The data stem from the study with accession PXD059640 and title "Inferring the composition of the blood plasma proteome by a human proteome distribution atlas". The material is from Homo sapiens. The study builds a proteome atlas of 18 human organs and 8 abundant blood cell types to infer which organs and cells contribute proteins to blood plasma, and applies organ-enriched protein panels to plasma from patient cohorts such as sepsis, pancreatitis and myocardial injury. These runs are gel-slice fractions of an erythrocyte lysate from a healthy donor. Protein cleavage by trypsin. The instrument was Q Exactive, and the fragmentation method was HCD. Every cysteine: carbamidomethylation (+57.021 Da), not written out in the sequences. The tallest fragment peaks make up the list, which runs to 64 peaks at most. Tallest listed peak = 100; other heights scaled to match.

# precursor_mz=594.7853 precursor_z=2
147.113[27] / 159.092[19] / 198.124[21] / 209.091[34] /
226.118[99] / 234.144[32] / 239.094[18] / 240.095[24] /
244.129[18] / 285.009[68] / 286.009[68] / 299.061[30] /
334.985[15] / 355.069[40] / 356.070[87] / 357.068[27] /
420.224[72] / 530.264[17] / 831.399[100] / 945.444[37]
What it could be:
1. DKNGPEQWSK - 99%
Modified residues: none | Calculated mass: 1187.5571 Da | Precursor mass error: -0.9 ppm | Cleavages seen: 5 of 9 | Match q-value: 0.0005 | Species: Homo sapiens
Labelled peaks: 147.113 is y1, 159.092 is imm W, 226.118 is b2-H2O, 234.144 is y2, 244.129 is b2, 420.224 is y3, 831.399 is y7, 945.444 is y8